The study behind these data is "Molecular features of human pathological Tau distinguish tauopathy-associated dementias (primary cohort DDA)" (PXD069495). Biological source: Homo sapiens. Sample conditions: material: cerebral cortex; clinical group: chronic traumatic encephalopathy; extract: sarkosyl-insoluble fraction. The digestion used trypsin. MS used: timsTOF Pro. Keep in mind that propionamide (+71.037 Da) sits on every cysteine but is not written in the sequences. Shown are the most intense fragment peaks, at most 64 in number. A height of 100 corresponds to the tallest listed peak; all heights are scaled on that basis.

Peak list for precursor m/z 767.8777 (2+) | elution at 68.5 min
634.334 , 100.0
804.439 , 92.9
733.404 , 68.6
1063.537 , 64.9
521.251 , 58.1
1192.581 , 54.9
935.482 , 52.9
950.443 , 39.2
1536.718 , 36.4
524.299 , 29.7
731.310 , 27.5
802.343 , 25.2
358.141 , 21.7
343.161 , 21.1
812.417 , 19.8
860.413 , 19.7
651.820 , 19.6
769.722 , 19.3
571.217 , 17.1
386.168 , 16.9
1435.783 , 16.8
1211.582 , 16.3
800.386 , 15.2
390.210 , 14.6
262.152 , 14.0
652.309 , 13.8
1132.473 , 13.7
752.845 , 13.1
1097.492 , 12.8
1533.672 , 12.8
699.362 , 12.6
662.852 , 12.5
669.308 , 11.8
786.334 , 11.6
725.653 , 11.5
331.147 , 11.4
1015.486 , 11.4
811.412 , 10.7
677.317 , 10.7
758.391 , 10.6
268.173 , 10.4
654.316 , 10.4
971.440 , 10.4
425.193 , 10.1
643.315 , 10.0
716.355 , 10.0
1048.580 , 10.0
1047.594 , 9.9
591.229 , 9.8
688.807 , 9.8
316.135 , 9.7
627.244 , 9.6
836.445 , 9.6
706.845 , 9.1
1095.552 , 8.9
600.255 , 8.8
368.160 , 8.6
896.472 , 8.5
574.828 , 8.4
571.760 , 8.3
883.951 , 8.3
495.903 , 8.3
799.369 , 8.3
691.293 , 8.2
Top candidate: DVQEQMAVLMQSR - confident, 99%
PTMs: none; Mass error: +8.4 ppm; Intensity explained: 52%; Backbone bonds with an ion: 9 of 12; Protein: Rab GTPase-binding effector protein 1 (RABEP1, Q15276); Species: Homo sapiens; Precursor neutral mass: 1533.741 Da; Stretches of unproven order: D1-Q3, S12-R13
Interpreted peaks:
634.334 , 100.0 (y5)
804.439 , 92.9 (y7)
733.404 , 68.6 (y6)
1063.537 , 64.9 (y9)
521.251 , 58.1 (y4)
1192.581 , 54.9 (y10)
935.482 , 52.9 (y8)
950.443 , 39.2 (n/a)
1536.718 , 36.4 (n/a)
524.299 , 29.7 (n/a)
731.310 , 27.5 (b6)
802.343 , 25.2 (b7)
358.141 , 21.7 (n/a)
343.161 , 21.1 (b3)
812.417 , 19.8 (n/a)
860.413 , 19.7 (n/a)
651.820 , 19.6 (y11-H2O++)
769.722 , 19.3 (n/a)
571.217 , 17.1 (n/a)
386.168 , 16.9 (internal QEQ)
1435.783 , 16.8 (n/a)
1211.582 , 16.3 (n/a)
800.386 , 15.2 (n/a)
390.210 , 14.6 (y3)
262.152 , 14.0 (y2)
652.309 , 13.8 (y11-NH3++)
1132.473 , 13.7 (n/a)
752.845 , 13.1 (n/a)
1097.492 , 12.8 (n/a)
1533.672 , 12.8 (n/a)
699.362 , 12.6 (n/a)
662.852 , 12.5 (n/a)
669.308 , 11.8 (n/a)
786.334 , 11.6 (n/a)
725.653 , 11.5 (n/a)
331.147 , 11.4 (internal QMA)
1015.486 , 11.4 (n/a)
811.412 , 10.7 (n/a)
677.317 , 10.7 (n/a)
758.391 , 10.6 (n/a)
268.173 , 10.4 (n/a)
654.316 , 10.4 (n/a)
971.440 , 10.4 (n/a)
425.193 , 10.1 (n/a)
643.315 , 10.0 (n/a)
716.355 , 10.0 (n/a)
1048.580 , 10.0 (n/a)
1047.594 , 9.9 (n/a)
591.229 , 9.8 (n/a)
688.807 , 9.8 (n/a)
316.135 , 9.7 (n/a)
627.244 , 9.6 (n/a)
836.445 , 9.6 (n/a)
706.845 , 9.1 (n/a)
1095.552 , 8.9 (n/a)
600.255 , 8.8 (n/a)
368.160 , 8.6 (internal QEQ-H2O)
896.472 , 8.5 (n/a)
574.828 , 8.4 (n/a)
571.760 , 8.3 (n/a)
883.951 , 8.3 (n/a)
495.903 , 8.3 (n/a)
799.369 , 8.3 (n/a)
691.293 , 8.2 (n/a)